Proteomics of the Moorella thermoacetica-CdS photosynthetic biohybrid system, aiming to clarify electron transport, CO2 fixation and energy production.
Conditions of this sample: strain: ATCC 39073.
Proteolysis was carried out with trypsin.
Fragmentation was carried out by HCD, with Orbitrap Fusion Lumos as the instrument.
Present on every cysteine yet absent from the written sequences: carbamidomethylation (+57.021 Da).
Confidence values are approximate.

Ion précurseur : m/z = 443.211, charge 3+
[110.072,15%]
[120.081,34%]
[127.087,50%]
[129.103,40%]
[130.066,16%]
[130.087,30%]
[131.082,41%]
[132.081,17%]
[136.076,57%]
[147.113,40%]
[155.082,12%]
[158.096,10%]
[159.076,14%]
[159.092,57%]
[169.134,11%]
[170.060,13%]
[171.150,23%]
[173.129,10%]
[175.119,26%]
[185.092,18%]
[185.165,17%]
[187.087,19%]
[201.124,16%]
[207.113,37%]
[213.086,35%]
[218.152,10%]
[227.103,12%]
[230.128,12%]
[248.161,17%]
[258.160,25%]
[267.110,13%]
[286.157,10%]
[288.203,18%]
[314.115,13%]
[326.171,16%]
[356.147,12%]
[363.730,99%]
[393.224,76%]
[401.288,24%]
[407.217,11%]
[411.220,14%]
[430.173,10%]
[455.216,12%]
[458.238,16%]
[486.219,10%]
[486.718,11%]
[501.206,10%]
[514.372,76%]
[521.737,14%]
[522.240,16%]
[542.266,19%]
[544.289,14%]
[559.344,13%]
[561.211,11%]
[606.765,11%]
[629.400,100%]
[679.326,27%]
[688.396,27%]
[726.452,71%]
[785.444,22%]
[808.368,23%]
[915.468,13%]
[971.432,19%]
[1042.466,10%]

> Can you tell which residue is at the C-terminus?
Residue: lysine (K).

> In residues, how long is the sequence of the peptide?
10 residues long.

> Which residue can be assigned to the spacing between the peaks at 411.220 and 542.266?
A residue mass of 131.040, that of methionine (M), matches the observed gap of 131.046.

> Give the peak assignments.
y1: 147.113
y2: 248.161
y3: 411.220
y4: 542.266
y5: 679.326
y6: 808.368
y7: 971.432
y7 2+: 486.219
y8: 1042.466
y8 2+: 521.737
b2: 286.157
y1-H2O: 129.103
y1-NH3: 130.087
a2: 258.160
YEH internal: 430.173
YEHM internal: 561.211
imm(H): 110.072
imm(Y): 136.076
imm(W): 159.092
y7 2+ M+1: 486.718
y8 2+ M+1: 522.240

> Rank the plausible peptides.
VWAYEHMYTK
Confidence: confident, 98%
Probable second peptide in the scan: SAPDLILR, 2+, precursor 442.76. Ions: b2 159.076, y1 175.119, y2 288.203, y3 401.288, y4 514.372, y5 629.400, y6 726.452